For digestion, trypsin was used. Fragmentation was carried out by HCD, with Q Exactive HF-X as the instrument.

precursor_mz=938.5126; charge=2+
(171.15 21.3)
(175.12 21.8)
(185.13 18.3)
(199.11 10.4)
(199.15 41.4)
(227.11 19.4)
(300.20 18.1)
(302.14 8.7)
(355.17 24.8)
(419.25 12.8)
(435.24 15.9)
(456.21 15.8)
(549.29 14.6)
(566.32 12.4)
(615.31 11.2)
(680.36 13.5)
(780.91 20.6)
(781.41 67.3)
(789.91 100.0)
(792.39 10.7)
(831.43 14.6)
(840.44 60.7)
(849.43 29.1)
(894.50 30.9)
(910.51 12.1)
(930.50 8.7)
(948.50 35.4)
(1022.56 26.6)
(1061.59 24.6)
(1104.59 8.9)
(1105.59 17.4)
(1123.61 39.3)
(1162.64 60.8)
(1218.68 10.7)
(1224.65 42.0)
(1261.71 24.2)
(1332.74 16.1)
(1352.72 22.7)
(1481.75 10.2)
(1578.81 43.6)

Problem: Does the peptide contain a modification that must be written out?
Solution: None to report.

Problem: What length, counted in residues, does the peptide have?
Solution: The peptide has 17 residues.

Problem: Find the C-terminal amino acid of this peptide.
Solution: Arginine (R)

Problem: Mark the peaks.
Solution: 175.12 -> y1, 435.24 -> y3, 549.29 -> y4, 849.43 -> y7, 948.50 -> y8, 1061.59 -> y9, 1162.64 -> y10, 1261.71 -> y11, 1332.74 -> y12, 185.13 -> b2, 615.31 -> b6, 831.43 -> y7-H2O, 930.50 -> y8-H2O, 1123.61 -> b11-H2O, 302.14 -> int. AET

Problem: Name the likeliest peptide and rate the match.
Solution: LAETEAVTLVNSVNPYR
Certainty: 90%

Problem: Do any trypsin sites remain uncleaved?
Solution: No, none.